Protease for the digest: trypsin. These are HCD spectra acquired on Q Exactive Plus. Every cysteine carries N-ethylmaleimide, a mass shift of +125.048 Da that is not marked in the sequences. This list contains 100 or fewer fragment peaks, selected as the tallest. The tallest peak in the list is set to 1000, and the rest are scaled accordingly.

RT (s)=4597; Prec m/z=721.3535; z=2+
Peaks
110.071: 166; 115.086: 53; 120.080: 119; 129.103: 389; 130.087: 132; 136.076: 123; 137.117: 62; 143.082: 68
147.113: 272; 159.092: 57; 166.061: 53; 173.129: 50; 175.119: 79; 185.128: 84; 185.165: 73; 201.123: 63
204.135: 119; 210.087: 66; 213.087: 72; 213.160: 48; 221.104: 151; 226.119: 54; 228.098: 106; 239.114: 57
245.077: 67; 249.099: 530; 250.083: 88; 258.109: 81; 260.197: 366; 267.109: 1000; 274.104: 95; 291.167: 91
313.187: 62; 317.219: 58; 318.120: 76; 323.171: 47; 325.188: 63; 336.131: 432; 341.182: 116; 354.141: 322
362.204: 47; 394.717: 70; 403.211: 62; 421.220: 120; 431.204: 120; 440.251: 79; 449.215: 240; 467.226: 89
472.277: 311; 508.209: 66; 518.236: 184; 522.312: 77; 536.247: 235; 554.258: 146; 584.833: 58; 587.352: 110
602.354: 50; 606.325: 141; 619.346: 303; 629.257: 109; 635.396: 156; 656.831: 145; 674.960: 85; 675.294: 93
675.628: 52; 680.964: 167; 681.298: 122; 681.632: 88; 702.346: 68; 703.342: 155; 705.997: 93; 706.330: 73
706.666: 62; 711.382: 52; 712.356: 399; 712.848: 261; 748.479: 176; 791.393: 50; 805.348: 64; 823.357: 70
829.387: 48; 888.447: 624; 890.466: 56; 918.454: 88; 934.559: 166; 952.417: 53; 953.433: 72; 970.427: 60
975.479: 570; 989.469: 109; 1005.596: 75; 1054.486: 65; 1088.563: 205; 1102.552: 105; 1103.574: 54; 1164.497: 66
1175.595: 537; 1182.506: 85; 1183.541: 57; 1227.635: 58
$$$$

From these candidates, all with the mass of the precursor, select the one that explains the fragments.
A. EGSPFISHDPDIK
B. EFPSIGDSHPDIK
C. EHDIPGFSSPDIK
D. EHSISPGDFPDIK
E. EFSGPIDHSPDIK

Option: D; peptide: EHSISPGDFPDIK. Tally of matched b and y ions: 7 for A, 6 for B, 8 for C, 17 for D and 6 for E.

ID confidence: firm, 99%
Fragment ions:
y1 147.113
y2 260.197
y4 472.277
y5 619.346
y7 791.393
y8 888.447
y9 975.479
y10 1088.563
y11 1175.595
y12^2 656.831
b2 267.109
b3 354.141
b4 467.226
b5 554.258
b8 823.357
b9 970.427
b11 1182.506
y1-18 129.103
y1-17 130.087
b2-18 249.099
b3-18 336.131
b4-18 449.215
b5-18 536.247
b8-18 805.348
b9-18 952.417
b11-18 1164.497
a2 239.114
int SI-28 173.129
int SI 201.123
int PD 213.087
int PGDFPD 629.257
H immonium 110.071
F immonium 120.080